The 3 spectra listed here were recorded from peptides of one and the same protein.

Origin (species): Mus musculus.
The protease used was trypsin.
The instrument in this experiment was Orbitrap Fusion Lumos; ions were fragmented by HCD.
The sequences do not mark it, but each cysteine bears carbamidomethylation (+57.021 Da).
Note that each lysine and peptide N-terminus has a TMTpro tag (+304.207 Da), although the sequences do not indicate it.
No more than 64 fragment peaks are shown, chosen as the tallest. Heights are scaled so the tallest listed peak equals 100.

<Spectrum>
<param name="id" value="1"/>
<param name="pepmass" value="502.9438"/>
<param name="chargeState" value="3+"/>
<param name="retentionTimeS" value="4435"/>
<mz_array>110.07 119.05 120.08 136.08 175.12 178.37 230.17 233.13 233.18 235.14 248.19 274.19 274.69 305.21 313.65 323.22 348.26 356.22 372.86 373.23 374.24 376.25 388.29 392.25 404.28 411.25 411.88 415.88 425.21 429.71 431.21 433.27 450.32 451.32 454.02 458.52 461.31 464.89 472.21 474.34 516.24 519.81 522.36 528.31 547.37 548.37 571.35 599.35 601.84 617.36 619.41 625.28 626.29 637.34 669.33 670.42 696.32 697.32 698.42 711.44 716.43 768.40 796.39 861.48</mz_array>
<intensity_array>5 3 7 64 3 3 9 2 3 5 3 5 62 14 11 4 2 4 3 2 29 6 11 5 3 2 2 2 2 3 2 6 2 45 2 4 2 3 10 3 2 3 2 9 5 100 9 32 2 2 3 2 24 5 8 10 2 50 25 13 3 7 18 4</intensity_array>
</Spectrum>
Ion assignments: 136.08 -> imm Y, 274.69 -> y2++, 305.21 -> cleaved tag, 356.22 -> y3++, 451.32 -> y1+, 472.21 -> b1+, 528.31 -> b3-H3PO4+, 548.37 -> y2+, 599.35 -> b4-H3PO4+, 626.29 -> b3+, 669.33 -> a4+, 697.32 -> b4+, 698.42 -> b5-H3PO4+, 711.44 -> y3+, 768.40 -> a5+, 796.39 -> b5+, 861.48 -> b6-H3PO4+
Leading candidate: S(+79.97)PGAVYPK [high, 99%]

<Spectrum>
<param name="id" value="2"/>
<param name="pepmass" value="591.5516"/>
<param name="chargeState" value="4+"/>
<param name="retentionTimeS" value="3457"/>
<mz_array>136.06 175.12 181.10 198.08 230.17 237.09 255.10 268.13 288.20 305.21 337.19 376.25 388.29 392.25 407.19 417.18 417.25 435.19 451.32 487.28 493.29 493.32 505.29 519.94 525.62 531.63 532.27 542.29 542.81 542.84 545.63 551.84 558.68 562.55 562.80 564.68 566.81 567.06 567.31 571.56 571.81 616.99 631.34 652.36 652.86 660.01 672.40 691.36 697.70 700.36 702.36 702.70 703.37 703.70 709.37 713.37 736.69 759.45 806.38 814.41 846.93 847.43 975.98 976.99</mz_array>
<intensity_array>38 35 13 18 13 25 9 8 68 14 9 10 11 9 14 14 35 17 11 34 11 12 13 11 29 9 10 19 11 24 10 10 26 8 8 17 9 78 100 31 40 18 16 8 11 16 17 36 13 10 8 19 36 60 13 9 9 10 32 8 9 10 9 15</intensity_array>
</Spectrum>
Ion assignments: 175.12 -> y1+, 288.20 -> y2+, 305.21 -> cleaved tag, 376.25 -> b1+, 417.25 -> y3+, 487.28 -> b2-H2O+, 505.29 -> b2+, 519.94 -> y10+++, 532.27 -> y4+, 567.06 -> precursor-H3PO4++++, 567.31 -> precursor-H3PO4++++ 13C, 631.34 -> y5+, 691.36 -> b4+, 700.36 -> y6-H3PO4+, 806.38 -> b5+, 814.41 -> y7-H3PO4+
Leading candidate: AEADDGKRNS(+79.97)VDELR [high, 99%]

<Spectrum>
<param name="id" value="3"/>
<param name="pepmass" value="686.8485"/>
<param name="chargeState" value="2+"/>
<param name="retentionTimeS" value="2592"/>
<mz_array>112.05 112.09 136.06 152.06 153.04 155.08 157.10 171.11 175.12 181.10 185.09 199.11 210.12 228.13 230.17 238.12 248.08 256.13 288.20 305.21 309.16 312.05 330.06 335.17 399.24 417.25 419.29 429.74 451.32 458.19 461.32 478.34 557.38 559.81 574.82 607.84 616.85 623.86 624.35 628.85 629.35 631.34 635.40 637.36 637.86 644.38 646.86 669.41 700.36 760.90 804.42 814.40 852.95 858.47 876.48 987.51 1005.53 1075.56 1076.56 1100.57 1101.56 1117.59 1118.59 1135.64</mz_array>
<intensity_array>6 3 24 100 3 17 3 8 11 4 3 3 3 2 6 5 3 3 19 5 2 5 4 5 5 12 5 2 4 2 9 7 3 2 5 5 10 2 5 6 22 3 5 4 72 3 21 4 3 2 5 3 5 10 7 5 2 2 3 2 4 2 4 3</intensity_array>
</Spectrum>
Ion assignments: 112.09 -> imm R-NH3, 175.12 -> y1+, 288.20 -> y2+, 305.21 -> cleaved tag, 399.24 -> y3-H2O+, 417.25 -> y3+, 429.74 -> b5-H3PO4++, 461.32 -> b1+, 631.34 -> y5+, 637.86 -> precursor-H3PO4++, 644.38 -> b3-H3PO4+, 700.36 -> y6-H3PO4+, 814.40 -> y7-H3PO4+, 858.47 -> b5-H3PO4+, 987.51 -> b6-H3PO4+
Leading candidate: RNS(+79.97)VDELR [high, 99%]

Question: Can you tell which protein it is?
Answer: CD2-associated protein (Cd2ap, Q9JLQ0).

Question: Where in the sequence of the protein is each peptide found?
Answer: SPGAVYPK (404-411), AEADDGKRNSVDELR (571-585), RNSVDELR (578-585).

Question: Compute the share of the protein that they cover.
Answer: 23 out of 637 residues (4%).